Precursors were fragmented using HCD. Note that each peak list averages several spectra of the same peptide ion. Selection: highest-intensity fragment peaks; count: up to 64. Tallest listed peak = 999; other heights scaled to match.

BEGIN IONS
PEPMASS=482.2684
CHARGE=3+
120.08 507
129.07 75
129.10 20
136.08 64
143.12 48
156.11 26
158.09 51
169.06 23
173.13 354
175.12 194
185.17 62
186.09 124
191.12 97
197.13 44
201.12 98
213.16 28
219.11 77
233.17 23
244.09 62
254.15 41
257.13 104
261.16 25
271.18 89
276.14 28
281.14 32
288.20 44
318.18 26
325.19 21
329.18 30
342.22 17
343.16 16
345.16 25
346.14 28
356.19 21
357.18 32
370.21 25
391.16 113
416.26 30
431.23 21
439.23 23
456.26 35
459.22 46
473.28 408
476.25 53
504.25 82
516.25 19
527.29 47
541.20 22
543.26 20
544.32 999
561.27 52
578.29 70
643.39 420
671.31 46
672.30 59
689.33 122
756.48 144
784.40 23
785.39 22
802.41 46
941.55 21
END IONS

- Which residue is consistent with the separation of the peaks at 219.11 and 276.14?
  That is a gap of 57.03, so it matches glycine (G) (residue mass 57.02).

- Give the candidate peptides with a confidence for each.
    FAGDLGQLVAGQIR: 99%

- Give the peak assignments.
  - y1, 175.12
- y2, 288.20
- y3, 416.26
- y4, 473.28
- y5, 544.32
- y6, 643.39
- y7, 756.48
- y9, 941.55
- b2, 219.11
- b3, 276.14
- b4, 391.16
- b5, 504.25
- b6, 561.27
- b7, 689.33
- b8, 802.41
- y1-NH3, 158.09
- y2-NH3, 271.18
- y4-NH3, 456.26
- y5-NH3, 527.29
- b6-H2O, 543.26
- b7-H2O, 671.31
- b7-NH3, 672.30
- b8-H2O, 784.40
- b8-NH3, 785.39
- a2, 191.12
- a5, 476.25
- internal AG, 129.07
- internal LV-CO, 185.17
- internal GQ, 186.09
- internal LV, 213.16
- internal AGD, 244.09
- internal AGQ, 257.13
- internal GDLG, 343.16
- internal VAGQ, 356.19
- internal AGDL, 357.18
- internal AGQI, 370.21
- imm(F), 120.08

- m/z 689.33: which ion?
  The signal at m/z 689.33 is annotated b7: the first 7 residues (FAGDLGQ), charge 1+.

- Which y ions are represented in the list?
  y1, y2, y3, y4, y5, y6, y7 and y9.

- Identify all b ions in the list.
  b2, b3, b4, b5, b6, b7 and b8.

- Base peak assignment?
  The signal at m/z 544.32 is annotated y5: the last 5 residues (AGQIR), charge 1+.